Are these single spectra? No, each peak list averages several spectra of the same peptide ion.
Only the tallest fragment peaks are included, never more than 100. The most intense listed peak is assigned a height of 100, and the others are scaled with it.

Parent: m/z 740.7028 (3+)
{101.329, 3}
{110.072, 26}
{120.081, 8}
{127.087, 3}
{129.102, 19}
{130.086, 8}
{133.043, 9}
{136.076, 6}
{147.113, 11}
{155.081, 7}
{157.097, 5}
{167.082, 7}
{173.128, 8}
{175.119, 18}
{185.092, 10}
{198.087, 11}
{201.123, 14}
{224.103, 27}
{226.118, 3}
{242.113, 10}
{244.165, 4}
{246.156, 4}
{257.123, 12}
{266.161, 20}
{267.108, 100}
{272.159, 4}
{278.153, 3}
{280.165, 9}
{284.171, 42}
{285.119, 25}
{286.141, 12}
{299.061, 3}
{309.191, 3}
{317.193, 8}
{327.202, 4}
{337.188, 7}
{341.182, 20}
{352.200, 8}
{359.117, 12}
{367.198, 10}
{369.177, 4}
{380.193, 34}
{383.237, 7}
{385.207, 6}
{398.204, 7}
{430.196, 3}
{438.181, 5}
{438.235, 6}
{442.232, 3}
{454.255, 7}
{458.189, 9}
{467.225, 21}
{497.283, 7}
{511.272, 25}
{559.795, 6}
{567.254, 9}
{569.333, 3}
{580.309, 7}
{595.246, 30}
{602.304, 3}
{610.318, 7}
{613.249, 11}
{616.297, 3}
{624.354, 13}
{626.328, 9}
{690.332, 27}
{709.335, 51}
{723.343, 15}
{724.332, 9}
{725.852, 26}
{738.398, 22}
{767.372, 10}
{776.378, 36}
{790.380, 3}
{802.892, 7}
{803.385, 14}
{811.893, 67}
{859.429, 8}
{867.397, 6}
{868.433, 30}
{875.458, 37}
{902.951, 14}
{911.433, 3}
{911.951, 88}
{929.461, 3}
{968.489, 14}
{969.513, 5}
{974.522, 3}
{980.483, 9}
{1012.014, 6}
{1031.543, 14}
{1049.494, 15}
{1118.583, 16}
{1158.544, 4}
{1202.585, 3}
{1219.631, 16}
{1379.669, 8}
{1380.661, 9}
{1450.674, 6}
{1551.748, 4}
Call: [Carbamyl]-GPSISIATAC[Carbamidomethyl]TSGVHNIGHAAR
Probability correct: 99%
Mods: carbamylation on the N-terminus and carbamidomethylation on C10
Calculated monoisotopic mass: 2219.0865 Da
Bond coverage: 20 of 21
Source protein: 3-oxoacyl-[acyl-carrier-protein] synthase 2 (fabF, P0AAI5)
Residues: 155-176
Protein's organism: Escherichia coli
Order not fixed by the main ion series: G1-P2
Fragment annotation: 267.108 -> b3-H2O; 911.951 -> y18 2+; 811.893 -> y16 2+; 875.458 -> y8; 776.378 -> y15 2+; 380.193 -> b4-H2O; 868.433 -> y17 2+; 690.332 -> y13 2+; 725.852 -> y14 2+; 110.072 -> immonium H; 285.119 -> b3; 511.272 -> y5; 738.398 -> y7; 467.225 -> b5-H2O; 129.102 -> GV-CO internal; 175.119 -> y1; 1219.631 -> y12; 1118.583 -> y11; 201.123 -> SI internal; 1031.543 -> y10; 902.951 -> y18-H2O 2+; 968.489 -> y19 2+; 803.385 -> y16-NH3 2+; 624.354 -> y6; 257.123 -> a3; 198.087 -> b2; 185.092 -> PS internal; 767.372 -> y15-H2O 2+; 1380.661 -> y13 iso1; 133.043 -> immonium C(cam); 173.128 -> SI-CO internal; 859.429 -> y17-H2O 2+; 317.193 -> y3; 1379.669 -> y13; 802.892 -> y16-H2O 2+; 610.318 -> y12 2+; 167.082 -> PS-H2O internal; 398.204 -> b4; 580.309 -> b6-H2O; 454.255 -> y4; 385.207 -> PSIS internal; 1012.014 -> y20 2+; 438.235 -> y8 2+; 559.795 -> y11 2+; 1450.674 -> y14; 157.097 -> GV internal; 246.156 -> y2; 1551.748 -> y15; 272.159 -> SIA internal; 569.333 -> PSISIA internal; 1202.585 -> y12-NH3; 974.522 -> y9

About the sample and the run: The sample analysed here came from Escherichia coli. The experiment used HCD for fragmentation.